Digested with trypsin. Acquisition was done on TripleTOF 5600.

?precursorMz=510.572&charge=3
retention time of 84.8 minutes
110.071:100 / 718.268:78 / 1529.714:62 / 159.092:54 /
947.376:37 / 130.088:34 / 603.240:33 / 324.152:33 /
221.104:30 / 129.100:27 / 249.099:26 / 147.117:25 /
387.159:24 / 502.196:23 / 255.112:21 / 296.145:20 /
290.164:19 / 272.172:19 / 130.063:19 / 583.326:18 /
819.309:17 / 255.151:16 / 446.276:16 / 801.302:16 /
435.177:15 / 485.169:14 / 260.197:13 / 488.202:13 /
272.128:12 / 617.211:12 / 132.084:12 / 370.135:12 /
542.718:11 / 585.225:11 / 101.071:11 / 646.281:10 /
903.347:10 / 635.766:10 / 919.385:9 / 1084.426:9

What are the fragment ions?
260.20 y2 +IK | 446.28 y3 +W | 583.33 y4 +H | 488.20 b4 | 603.24 b5 +D | 718.27 b6 +D | 819.31 b7 +T | 947.38 b8 +Q | 1084.43 b9 +H | 542.72 b9²⁺ | 635.77 b10²⁺ +W | 130.09 y1-NH3 | 585.23 b5-H2O | 801.30 b7-H2O | 387.16 int DRD | 101.07 immonium Q | 110.07 immonium H | 159.09 immonium W

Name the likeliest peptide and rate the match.
TDRDDDTQHWIK
Confidence: confident, 99%
Could also be: none

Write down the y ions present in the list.
y2, y3 and y4.